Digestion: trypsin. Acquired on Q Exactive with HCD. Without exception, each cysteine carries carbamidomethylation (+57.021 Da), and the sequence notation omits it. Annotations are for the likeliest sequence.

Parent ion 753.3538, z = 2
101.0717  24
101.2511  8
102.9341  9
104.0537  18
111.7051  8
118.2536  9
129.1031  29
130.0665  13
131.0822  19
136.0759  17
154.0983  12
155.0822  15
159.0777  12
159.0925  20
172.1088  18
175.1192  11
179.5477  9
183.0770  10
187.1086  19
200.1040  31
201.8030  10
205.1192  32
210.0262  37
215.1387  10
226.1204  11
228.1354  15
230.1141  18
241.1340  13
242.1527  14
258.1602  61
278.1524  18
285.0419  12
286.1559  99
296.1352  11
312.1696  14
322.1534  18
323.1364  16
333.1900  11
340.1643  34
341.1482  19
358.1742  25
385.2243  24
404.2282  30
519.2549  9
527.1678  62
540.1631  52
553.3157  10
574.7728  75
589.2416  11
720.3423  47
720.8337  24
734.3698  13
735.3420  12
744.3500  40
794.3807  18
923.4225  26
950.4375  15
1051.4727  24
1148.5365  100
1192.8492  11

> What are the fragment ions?
175.12 → y1 +R
333.19 → y3 +SA
404.23 → y4 +A
519.25 → y5 +D
794.38 → y7 +FQ
923.42 → y8 +E
1148.54 → y11 +PGA
574.77 → y11^2
200.10 → b2 +QA
358.17 → b4 +GT
183.08 → b2-NH3
340.16 → b4-H2O
341.15 → b4-NH3
101.07 → a1
172.11 → a2
744.35 → p-H2O^2
226.12 → internal PGA
230.11 → internal AGT

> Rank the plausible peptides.
QAGTPGAEFQDASAR
Estimated probability: 99%
Lower-ranked matches: nothing close

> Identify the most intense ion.
The peak at m/z 1148.5365 is y11: the last 11 residues (PGAEFQDASAR), charge 1+.

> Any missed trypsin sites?
No missed sites.

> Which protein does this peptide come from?
Histone-lysine N-methyltransferase (AXG93_1862s1070, A0A176W7U9), residues 152 to 166 (other genes whose proteins hold it: 1).

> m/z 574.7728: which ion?
The peak at m/z 574.7728 comes from y11^2, that is, the last 11 residues (PGAEFQDASAR), charge 2+.